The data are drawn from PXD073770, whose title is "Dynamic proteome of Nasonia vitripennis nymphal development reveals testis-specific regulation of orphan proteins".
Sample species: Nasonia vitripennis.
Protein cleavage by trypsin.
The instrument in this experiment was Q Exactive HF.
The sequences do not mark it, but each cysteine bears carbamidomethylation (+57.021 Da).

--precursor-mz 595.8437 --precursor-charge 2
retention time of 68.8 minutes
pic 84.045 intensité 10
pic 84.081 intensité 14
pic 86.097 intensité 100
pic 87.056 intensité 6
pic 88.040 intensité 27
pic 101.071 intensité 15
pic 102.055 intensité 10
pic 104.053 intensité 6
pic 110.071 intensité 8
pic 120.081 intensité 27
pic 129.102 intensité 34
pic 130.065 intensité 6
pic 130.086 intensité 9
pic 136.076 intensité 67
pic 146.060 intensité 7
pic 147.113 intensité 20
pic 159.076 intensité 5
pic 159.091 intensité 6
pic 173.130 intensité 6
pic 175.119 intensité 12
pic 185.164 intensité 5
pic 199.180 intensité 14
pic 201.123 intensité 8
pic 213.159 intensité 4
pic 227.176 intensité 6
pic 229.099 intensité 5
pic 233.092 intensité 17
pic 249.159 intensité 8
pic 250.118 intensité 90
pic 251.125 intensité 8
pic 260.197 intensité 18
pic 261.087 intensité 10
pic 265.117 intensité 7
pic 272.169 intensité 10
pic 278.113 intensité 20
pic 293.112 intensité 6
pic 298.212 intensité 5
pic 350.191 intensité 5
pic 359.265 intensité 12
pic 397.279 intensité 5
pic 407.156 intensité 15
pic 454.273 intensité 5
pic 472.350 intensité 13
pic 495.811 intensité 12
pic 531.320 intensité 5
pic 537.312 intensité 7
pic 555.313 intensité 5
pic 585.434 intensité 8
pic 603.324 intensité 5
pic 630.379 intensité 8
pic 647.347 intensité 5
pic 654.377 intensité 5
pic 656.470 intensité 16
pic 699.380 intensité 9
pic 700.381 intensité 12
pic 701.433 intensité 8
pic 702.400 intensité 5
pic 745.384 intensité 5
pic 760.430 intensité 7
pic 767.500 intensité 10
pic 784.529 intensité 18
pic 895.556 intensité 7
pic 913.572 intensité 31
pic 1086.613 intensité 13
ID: NYEQALLVLK
Reliability: high
Competing matches: n/a
Intensity explained: 68%
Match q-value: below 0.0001
Stretches of unproven order: N1-Y2
Ions assigned: {"Imm-E-18": 84.045, "Imm-K-17": 84.081, "Imm-L/I": 86.097, "a1": 87.056, "Imm-Q": 101.071, "Imm-E": 102.055, "y1-18": 129.102, "y1-17": 130.086, "Imm-Y": 136.076, "y1": 147.113, "int. LV-28": 185.164, "int. LL-28": 199.180, "int. LV": 213.159, "int. LL": 227.176, "a2": 250.118, "y2": 260.197, "b2-17": 261.087, "int. YE-28": 265.117, "b2": 278.113, "int. YE": 293.112, "int. ALL": 298.212, "y3": 359.265, "int. ALLV": 397.279, "b3": 407.156, "y4": 472.350, "y5": 585.434, "y6": 656.470, "y7-17": 767.500, "y7": 784.529, "y8-18": 895.556, "y8": 913.572}